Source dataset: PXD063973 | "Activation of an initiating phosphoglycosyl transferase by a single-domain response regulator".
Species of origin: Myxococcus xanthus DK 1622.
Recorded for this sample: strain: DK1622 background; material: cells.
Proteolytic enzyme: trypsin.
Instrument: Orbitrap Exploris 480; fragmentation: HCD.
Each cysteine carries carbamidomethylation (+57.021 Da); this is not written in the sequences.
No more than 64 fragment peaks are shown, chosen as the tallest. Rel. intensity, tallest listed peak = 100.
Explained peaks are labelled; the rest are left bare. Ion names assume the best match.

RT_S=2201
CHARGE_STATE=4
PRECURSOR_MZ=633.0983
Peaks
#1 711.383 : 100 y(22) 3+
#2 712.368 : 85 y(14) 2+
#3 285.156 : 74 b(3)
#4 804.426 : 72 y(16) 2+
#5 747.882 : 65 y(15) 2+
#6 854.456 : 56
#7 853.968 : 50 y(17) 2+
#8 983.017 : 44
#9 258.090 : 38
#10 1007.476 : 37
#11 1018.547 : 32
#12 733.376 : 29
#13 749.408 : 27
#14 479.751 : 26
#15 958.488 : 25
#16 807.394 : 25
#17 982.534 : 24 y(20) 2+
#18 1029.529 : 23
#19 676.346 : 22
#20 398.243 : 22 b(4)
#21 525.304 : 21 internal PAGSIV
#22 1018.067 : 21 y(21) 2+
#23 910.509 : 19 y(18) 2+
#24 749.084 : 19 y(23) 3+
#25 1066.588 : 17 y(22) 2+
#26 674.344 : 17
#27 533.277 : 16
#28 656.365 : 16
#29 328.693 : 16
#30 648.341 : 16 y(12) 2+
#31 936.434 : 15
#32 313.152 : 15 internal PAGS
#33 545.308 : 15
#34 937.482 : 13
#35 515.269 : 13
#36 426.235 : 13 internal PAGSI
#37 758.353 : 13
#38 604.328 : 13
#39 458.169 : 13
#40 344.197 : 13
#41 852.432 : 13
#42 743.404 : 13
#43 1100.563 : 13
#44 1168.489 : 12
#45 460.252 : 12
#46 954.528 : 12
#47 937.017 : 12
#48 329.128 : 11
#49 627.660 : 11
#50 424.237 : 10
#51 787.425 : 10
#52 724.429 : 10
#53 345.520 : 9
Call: GQVLPAGSIVLAGAATAAHMLRPGDR [90%]
From protein: 4-oxalocrotonate decarboxylase (MXAN_0925, Q1DDT7)
Residues: 220-245
Species: Myxococcus xanthus
Order taken from the database: G1-V3, G7-S8, G13-A14, A15-R26